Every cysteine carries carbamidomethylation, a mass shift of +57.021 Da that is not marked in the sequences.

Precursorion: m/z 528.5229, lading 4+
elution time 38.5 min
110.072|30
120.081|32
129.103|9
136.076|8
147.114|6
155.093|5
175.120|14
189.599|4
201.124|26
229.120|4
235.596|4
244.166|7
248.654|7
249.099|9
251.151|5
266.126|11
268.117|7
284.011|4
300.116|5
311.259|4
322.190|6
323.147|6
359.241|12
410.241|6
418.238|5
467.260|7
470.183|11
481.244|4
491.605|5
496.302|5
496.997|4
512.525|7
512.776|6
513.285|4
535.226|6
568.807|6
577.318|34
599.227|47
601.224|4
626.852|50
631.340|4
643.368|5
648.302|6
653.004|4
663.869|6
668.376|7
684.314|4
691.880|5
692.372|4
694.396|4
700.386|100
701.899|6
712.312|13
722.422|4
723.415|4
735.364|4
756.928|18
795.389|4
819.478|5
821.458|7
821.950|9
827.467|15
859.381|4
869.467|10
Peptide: HQGM[Oxidation]ELFVQRPEFHALR
Confidence: almost certain
Calculated monoisotopic mass: 2110.0531 Da; Cleavages seen: 13 of 16; Protein: Aminoacylase-1 (ACY1, Q03154); Position in protein: 152-168
Marked peaks: 110.07 imm H, 120.08 imm F, 175.12 y1, 235.60 b4^2+, 248.65 y4^2+, 249.10 b2-NH3, 266.13 b2, 300.12 b5^2+, 322.19 y5^2+, 323.15 b3, 359.24 y3, 418.24 y10^3+, 467.26 y11^3+, 470.18 b4, 496.30 y4, 512.53 precursor-CH4SO^4+, 512.78 precursor-CH4SO^4+ isotope, 513.29 y8^2+, 535.23 b5-CH4SO, 568.81 y9-NH3^2+, 577.32 y9^2+, 599.23 b5, 626.85 y10^2+, 643.37 y5, 684.31 a6, 700.39 y11^2+, 712.31 b6, 756.93 y12^2+, 821.46 y13^2+, 859.38 b7, 869.47 y7

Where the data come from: Taxon: Homo sapiens. Ions fragmented via HCD.